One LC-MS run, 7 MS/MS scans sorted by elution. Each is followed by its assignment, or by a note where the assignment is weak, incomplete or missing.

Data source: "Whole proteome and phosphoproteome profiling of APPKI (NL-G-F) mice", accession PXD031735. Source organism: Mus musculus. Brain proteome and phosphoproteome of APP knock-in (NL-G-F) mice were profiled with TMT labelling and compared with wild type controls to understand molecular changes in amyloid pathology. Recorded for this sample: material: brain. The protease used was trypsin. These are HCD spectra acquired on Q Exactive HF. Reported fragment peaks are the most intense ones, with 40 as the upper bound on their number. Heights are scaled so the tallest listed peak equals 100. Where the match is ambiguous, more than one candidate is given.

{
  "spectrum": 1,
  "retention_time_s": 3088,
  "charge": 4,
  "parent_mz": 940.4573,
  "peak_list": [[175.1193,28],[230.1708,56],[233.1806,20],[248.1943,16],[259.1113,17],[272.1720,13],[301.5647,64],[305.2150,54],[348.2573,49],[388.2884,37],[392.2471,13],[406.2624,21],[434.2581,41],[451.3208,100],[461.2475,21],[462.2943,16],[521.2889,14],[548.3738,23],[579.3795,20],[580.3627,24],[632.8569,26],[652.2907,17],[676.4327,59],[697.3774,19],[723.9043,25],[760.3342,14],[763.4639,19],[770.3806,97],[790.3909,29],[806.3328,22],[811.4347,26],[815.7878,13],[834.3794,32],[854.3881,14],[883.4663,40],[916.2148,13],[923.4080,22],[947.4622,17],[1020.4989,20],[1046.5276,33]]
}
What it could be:
* [TMTpro]-EGK[TMTpro]PEDEVEPEDEEK[TMTpro]S[Phospho]DEDEK[TMTpro] (confidence 0.90)
Protein's organism: Mus musculus
Fragment matches: y1 at 451.3208 | tag ion at 305.2150 | b1 at 434.2581 | b6(2+) at 632.8569 | b9(2+) at 811.4347 | y2 at 580.3627 | a1 at 406.2624 | y12-H3PO4(2+) at 1020.4989 | b7(2+) at 697.3774 | b3(2+) at 462.2943

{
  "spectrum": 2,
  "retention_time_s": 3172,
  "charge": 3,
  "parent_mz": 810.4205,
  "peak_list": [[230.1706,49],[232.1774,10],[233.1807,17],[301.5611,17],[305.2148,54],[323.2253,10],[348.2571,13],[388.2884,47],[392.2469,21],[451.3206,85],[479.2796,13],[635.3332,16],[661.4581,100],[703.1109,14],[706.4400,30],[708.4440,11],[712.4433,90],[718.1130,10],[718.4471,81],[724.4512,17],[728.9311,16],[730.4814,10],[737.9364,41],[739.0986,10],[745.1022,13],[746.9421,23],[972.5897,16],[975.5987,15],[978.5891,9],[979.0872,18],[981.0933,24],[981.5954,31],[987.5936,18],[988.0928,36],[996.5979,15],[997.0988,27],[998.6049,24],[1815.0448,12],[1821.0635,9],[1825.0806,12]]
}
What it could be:
* [TMTpro]-SSSS[Phospho]K[TMTpro]LS[Phospho]RS[Phospho]PLK[TMTpro] (confidence 0.30)
* [TMTpro]-SSS[Phospho]SK[TMTpro]LS[Phospho]RS[Phospho]PLK[TMTpro] (confidence 0.15)
* [TMTpro]-SSS[Phospho]S[Phospho]K[TMTpro]LSRS[Phospho]PLK[TMTpro] (confidence 0.05)
* anything else (confidence 0.50)
The site of the modification is ambiguous.
Fragment matches under the best match: y3 at 661.4581 | y1 at 451.3206 | tag ion at 305.2148 | b1 at 392.2469 | b4-H3PO4 at 635.3332 | b2 at 479.2796 | y4-H3PO4 at 730.4814

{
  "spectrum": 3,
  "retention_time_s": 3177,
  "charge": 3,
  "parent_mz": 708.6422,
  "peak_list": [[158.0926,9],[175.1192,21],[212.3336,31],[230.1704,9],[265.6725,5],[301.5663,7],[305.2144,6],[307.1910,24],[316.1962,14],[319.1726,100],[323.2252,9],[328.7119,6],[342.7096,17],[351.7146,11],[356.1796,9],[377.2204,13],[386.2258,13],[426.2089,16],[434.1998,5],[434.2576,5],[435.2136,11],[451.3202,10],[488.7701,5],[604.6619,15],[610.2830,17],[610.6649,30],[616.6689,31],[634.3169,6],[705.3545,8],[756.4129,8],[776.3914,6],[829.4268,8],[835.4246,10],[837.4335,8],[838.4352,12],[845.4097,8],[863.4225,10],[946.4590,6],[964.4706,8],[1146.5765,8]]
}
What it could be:
* [TMTpro]-S[Phospho]RTAS[Phospho]LT[Phospho]SAASIDGSR (confidence 0.25)
* [TMTpro]-S[Phospho]RT[Phospho]ASLT[Phospho]SAASIDGSR (confidence 0.25)
* [TMTpro]-S[Phospho]RTAS[Phospho]LTS[Phospho]AASIDGSR (confidence 0.15)
* [TMTpro]-S[Phospho]RT[Phospho]ASLTS[Phospho]AASIDGSR (confidence 0.15)
* anything else (confidence 0.20)
The site of the modification is ambiguous.
Protein's organism: Mus musculus
Fragment matches under the best match: y3 at 319.1726 | y1 at 175.1192 | b3-H3PO4(2+) at 316.1962 | b4-H3PO4(2+) at 351.7146 | b5-H3PO4(2+) at 435.2136 | y9 at 863.4225 | b3-H2O(2+) at 356.1796 | y1-NH3 at 158.0926 | y9-H2O at 845.4097 | y7 at 705.3545 | y10-H3PO4 at 946.4590 | y8 at 776.3914 | tag ion at 305.2144 | y6 at 634.3169 | b2-H3PO4(2+) at 265.6725 | y4 at 434.1998

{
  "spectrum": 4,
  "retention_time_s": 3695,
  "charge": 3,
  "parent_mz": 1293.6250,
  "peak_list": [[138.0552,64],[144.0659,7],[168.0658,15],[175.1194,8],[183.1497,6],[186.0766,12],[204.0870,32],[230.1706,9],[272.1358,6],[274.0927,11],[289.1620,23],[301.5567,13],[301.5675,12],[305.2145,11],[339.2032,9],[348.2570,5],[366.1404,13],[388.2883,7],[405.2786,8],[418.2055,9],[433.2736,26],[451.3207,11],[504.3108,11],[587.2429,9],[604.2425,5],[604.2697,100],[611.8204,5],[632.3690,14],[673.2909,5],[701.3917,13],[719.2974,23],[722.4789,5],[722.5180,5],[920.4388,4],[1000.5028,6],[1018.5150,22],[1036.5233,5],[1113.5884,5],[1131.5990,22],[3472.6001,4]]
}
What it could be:
* [TMTpro]-QAQS[Phospho]STEIPLQAESGQGTEEEAAK[TMTpro]DGEENR isolated at M+1 (confidence 0.40)
* [TMTpro]-QAQSSTEIPLQAES[Phospho]GQGTEEEAAK[TMTpro]DGEENR isolated at M+1 (confidence 0.15)
* [TMTpro]-QAQSSTEIPLQAESGQGT[Phospho]EEEAAK[TMTpro]DGEENR isolated at M+1 (confidence 0.10)
* [TMTpro]-QAQSST[Phospho]EIPLQAESGQGTEEEAAK[TMTpro]DGEENR isolated at M+1 (confidence 0.10)
* anything else (confidence 0.25)
The site of the modification is ambiguous.
Fragment matches under the best match: y5 at 604.2697 | b1 at 433.2736 | y2 at 289.1620 | y6 at 719.2974 | b7-H3PO4 at 1018.5150 | b8-H3PO4 at 1131.5990 | b3 at 632.3690 | b4-H3PO4 at 701.3917 | tag ion at 305.2145 | b2 at 504.3108 | internal-PLQ at 339.2032 | y3 at 418.2055 | y5-NH3 at 587.2429 | a1 at 405.2786 | y1 at 175.1194 | y2-NH3 at 272.1358 | y8(2+) at 611.8204

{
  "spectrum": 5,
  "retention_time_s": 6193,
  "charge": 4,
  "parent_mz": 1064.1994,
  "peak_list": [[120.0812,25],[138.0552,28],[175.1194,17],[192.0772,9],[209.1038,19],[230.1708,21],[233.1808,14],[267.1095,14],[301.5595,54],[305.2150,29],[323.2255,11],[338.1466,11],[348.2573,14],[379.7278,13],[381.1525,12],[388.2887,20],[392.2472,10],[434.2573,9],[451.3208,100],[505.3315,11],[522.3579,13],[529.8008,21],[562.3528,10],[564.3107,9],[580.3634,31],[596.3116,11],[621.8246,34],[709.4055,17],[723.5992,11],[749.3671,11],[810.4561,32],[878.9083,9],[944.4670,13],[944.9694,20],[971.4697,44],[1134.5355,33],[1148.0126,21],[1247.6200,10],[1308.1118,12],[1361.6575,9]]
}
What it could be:
* [+304.2071]-M[+15.9949]QSIARDS[+79.9663]DEGS[+79.9663]EEEFFDAHENLYC[+58.0055]TEEK[+304.2071] isolated at M+2 (confidence 0.45)
* [+304.2071]-M[+15.9949]QS[+79.9663]IARDSDEGS[+79.9663]EEEFFDAHENLYC[+58.0055]TEEK[+304.2071] isolated at M+2 (confidence 0.40)
* [+304.2071]-M[+15.9949]QS[+79.9663]IARDS[+79.9663]DEGSEEEFFDAHENLYC[+58.0055]TEEK[+304.2071] isolated at M+2 (confidence 0.05)
The site of the modification is ambiguous.
Protein's organism: Mus musculus
Fragment matches under the best match: y1 at 451.3208 | y5 at 971.4697 | y6 at 1134.5355 | y4 at 810.4561 | y2 at 580.3634 | tag ion at 305.2150 | imm F at 120.0812 | y3 at 709.4055 | internal-HEN at 381.1525 | internal-AHE at 338.1466 | b8-H3PO4(2+) at 596.3116 | y2-H2O at 562.3528 | y7 at 1247.6200 | y8 at 1361.6575

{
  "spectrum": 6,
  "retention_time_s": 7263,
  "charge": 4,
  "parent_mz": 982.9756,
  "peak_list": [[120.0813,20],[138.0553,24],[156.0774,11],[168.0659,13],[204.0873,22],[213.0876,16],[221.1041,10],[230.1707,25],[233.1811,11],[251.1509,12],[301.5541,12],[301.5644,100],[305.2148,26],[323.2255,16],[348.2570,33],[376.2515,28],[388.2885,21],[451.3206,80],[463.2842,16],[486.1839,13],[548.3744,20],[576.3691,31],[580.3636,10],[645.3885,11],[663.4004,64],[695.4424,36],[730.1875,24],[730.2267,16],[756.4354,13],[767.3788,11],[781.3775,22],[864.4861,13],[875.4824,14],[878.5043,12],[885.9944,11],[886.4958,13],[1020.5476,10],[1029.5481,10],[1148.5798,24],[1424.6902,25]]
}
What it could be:
* [TMTpro]-ASLSPDASDFEHITADTPSRPLSAT[Phospho]S[Phospho]NPFK[TMTpro] isolated at M+1 (confidence 0.30)
* [TMTpro]-ASLSPDASDFEHITADT[Phospho]PSRPLS[Phospho]ATSNPFK[TMTpro] isolated at M+1 (confidence 0.15)
* [TMTpro]-ASLSPDASDFEHITADT[Phospho]PS[Phospho]RPLSATSNPFK[TMTpro] isolated at M+1 (confidence 0.10)
* [TMTpro]-ASLSPDASDFEHITADTPS[Phospho]RPLS[Phospho]ATSNPFK[TMTpro] isolated at M+1 (confidence 0.05)
* anything else (confidence 0.40)
The site of the modification is ambiguous.
Fragment matches under the best match: y1 at 451.3206 | b4 at 663.4004 | y3 at 695.4424 | a1 at 348.2570 | b3 at 576.3691 | b1 at 376.2515 | tag ion at 305.2148 | b11 at 1424.6902 | b9 at 1148.5798 | b12(2+) at 781.3775 | imm F at 120.0813 | a3 at 548.3744 | internal-PD at 213.0876 | b2 at 463.2842 | b6 at 875.4824 | internal-PDASD at 486.1839 | internal-HI at 251.1509 | y5-H3PO4 at 878.5043 | b4-H2O at 645.3885

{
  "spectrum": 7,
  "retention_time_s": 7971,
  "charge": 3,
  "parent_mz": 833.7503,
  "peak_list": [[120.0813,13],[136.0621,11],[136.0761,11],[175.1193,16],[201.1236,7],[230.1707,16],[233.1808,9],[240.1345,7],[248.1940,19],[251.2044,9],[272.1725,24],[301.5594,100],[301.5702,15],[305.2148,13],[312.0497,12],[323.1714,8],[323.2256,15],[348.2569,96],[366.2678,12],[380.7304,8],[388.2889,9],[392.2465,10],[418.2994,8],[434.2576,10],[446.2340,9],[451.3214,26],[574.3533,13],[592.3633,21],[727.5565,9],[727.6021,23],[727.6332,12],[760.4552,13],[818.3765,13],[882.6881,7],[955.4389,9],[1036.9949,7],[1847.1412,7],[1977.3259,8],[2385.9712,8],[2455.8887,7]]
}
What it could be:
* [TMTpro]-SLSPAATVTAELHYEQGS[Phospho]PR isolated at M+1 (confidence 0.90)
Protein's organism: Mus musculus
Fragment matches: y2 at 272.1725 | b3 at 592.3633 | y1 at 175.1193 | y7-H3PO4 at 818.3765 | b5 at 760.4552 | tag ion at 305.2148 | b3-H2O at 574.3533 | imm Y at 136.0761 | b1 at 392.2465 | y8-H3PO4 at 955.4389 | internal-PAA at 240.1345